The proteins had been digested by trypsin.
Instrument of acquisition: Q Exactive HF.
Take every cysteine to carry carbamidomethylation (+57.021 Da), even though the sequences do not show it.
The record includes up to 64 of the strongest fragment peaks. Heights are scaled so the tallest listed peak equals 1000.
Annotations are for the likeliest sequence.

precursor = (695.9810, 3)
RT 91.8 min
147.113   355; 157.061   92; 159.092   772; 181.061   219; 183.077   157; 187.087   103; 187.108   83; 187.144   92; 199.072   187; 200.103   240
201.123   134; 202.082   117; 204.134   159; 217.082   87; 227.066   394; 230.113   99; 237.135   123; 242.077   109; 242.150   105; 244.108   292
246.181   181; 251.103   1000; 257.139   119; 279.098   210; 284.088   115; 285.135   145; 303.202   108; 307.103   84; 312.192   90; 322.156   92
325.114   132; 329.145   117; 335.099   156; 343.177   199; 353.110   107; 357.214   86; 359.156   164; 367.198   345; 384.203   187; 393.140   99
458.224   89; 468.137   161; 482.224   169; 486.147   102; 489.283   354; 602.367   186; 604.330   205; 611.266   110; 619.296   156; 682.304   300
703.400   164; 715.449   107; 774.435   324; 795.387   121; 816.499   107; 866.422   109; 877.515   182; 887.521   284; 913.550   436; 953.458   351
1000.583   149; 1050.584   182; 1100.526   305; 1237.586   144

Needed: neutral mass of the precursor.
2084.921 Da, from (m/z − 1.00728) × 3.

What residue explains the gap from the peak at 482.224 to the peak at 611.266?
The interval measures 129.042 and matches glutamate (E), residue mass 129.043.

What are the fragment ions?
y1 147.113
a2 217.082
b2-H2O 227.066
b3-H2O 284.088
int(GSDV) 359.156
y3 367.198
int(FVH) 384.203
y4 482.224
b5-H2O 486.147
y5 611.266
y11++ 619.296
y6 682.304
y7 795.387
y8 866.422
y9 953.458
y10 1100.526
y11 1237.586

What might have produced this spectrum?
EDGSDVFVHFSAIAEDGYK (fairly confident)
Likely also present: DYNSPTLIGWVK, 2+, precursor 696.86. Ions: y2 246.181, b2 279.098, b3 393.140, y4 489.283, y5 602.367, y6 715.449, y7 816.499, y8 913.550, y9 1000.583